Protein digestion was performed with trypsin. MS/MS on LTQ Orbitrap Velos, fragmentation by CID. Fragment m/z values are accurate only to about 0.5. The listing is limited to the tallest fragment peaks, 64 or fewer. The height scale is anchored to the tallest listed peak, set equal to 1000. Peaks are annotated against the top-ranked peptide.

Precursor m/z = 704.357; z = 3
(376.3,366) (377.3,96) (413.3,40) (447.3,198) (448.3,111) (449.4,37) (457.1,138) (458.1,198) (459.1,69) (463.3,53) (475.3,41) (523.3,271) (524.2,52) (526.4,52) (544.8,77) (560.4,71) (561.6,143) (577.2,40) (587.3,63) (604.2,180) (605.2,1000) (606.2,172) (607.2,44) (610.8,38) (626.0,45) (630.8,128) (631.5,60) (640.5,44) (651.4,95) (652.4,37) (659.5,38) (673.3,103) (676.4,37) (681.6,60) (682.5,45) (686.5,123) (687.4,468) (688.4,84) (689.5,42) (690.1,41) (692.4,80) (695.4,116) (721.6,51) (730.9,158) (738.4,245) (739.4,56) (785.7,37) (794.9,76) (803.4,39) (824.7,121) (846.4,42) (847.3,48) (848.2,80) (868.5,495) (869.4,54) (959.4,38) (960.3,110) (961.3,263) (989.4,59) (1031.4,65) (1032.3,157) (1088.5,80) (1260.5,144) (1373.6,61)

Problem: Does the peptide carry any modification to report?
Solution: The answer is yes: a TMT 6/10/11-plex tag on the N-terminus, N-ethylmaleimide on C2 and a TMT 6/10/11-plex tag on K13.

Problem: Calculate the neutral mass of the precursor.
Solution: It is 2110.049 Da, since (m/z − 1.00728) × 3 gives that value.

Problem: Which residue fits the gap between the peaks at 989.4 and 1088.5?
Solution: Gap of 99.1 observed, consistent with residue mass 99.1 for valine (V).

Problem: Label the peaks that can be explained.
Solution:
y1	376.3
y2	523.3
y3	651.4
y4	738.4
y8++	561.6
b4	803.4
b5	989.4
b6	1088.5
b6++	544.8
b8	1260.5
b8++	630.8
b9	1373.6
b9++	687.4
b10++	730.9
b11++	794.9
b12++	868.5
a5	961.3
y1 iso1	377.3
y2 iso1	524.2
y3 iso1	652.4
y4 iso1	739.4

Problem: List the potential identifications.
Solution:
- [+229.1629]-TC[+125.0477]EDWVDGISQFK[+229.1629] 0.99